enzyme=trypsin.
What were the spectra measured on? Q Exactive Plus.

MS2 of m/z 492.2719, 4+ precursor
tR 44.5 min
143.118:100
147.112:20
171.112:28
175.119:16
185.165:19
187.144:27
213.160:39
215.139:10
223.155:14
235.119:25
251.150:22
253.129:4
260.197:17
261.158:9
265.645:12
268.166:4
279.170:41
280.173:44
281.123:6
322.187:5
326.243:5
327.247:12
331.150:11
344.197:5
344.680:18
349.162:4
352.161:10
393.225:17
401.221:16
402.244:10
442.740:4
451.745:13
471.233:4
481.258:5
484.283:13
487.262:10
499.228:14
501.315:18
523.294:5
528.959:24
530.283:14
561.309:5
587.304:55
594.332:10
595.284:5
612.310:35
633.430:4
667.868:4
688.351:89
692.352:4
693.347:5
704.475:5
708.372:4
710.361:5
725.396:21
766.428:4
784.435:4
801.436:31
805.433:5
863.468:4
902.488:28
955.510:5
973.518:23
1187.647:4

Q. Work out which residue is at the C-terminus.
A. R (arginine).

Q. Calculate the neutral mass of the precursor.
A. Mass (neutral) 1965.058 Da, computed as (m/z − 1.00728) × 4.

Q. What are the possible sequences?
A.
1. AVNPHLFTIATLTGHAFR 99%

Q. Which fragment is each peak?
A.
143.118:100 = a2
147.112:20 = none
171.112:28 = b2
175.119:16 = y1
185.165:19 = none
187.144:27 = internal TI-CO
213.160:39 = none
215.139:10 = internal TI
223.155:14 = internal HL-CO
235.119:25 = internal PH
251.150:22 = internal HL
253.129:4 = none
260.197:17 = none
261.158:9 = internal LF
265.645:12 = y4(2+)
268.166:4 = none
279.170:41 = none
280.173:44 = none
281.123:6 = none
322.187:5 = y2
326.243:5 = none
327.247:12 = none
331.150:11 = none
344.197:5 = none
344.680:18 = y6(2+)
349.162:4 = internal NPH
352.161:10 = none
393.225:17 = y3
401.221:16 = y7(2+)
402.244:10 = none
442.740:4 = y8-H2O(2+)
451.745:13 = y8(2+)
471.233:4 = none
481.258:5 = none
484.283:13 = none
487.262:10 = y9(2+)
499.228:14 = none
501.315:18 = none
523.294:5 = none
528.959:24 = y14(3+)
530.283:14 = y4
561.309:5 = y15(3+)
587.304:55 = y5
594.332:10 = y11(2+)
595.284:5 = none
612.310:35 = none
633.430:4 = none
667.868:4 = y12(2+)
688.351:89 = y6
692.352:4 = none
693.347:5 = none
704.475:5 = none
708.372:4 = none
710.361:5 = none
725.396:21 = none
766.428:4 = none
784.435:4 = none
801.436:31 = y7
805.433:5 = none
863.468:4 = none
902.488:28 = y8
955.510:5 = y9-H2O
973.518:23 = y9
1187.647:4 = y11